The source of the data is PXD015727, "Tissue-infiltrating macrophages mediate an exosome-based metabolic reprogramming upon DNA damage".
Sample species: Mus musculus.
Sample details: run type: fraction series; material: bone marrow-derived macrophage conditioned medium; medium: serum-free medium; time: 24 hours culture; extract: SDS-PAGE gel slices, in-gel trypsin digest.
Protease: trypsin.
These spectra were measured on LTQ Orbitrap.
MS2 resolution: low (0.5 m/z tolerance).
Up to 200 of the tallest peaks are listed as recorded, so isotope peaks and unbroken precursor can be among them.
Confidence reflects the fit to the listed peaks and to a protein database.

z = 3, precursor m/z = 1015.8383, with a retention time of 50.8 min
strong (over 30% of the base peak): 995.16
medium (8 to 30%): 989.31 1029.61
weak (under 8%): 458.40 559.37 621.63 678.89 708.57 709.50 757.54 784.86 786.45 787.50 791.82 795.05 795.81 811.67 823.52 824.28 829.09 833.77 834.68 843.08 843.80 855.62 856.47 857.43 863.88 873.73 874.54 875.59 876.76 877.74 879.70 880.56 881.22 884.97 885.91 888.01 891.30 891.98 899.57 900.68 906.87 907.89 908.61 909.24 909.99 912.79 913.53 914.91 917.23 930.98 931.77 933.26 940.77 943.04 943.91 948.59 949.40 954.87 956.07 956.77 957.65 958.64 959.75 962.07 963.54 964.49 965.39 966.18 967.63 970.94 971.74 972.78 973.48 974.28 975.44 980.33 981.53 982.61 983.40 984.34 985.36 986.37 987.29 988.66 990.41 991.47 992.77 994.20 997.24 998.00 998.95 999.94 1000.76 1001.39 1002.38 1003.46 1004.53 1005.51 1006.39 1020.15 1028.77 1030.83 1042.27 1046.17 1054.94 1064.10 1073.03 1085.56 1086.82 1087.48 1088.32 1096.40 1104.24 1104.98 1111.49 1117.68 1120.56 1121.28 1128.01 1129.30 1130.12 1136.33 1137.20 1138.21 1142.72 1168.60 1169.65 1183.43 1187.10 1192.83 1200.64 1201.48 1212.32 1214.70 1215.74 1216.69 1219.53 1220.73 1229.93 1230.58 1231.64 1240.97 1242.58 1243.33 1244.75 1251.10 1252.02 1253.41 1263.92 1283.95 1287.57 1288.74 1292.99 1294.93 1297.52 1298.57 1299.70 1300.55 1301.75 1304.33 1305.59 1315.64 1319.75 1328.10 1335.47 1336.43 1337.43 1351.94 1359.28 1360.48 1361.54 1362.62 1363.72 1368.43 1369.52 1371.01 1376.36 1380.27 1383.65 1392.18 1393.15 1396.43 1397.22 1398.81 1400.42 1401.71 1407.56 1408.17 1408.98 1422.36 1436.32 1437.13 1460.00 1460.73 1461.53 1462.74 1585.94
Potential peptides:
1. YFSM[+15.9949]TEVDKLGIGKVM[+15.9949]EETFSYLLGR (confidence 0.99)
Precursor error: +1.8 ppm; Matched intensity: 10%; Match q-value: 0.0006; Source protein: Arginase-1 (Arg1, Q61176); Protein's organism: Mus musculus; Residues whose order the peaks leave open: Y1-F2, S3-E6, V7-D8, K9-L10, G11-I12, G13-V15, E18-T19, F20-R26
Labelled peaks:
y14²⁺ 823.52
b15²⁺ 843.08
y7 855.62
y16²⁺ 908.61
b8 989.31
b8 13C 990.41
y9 1085.56
y20²⁺ 1136.33
y10 1214.70
y10 13C 1215.74
y11 1361.54
y11 13C 1362.62
y24²⁺ 1368.43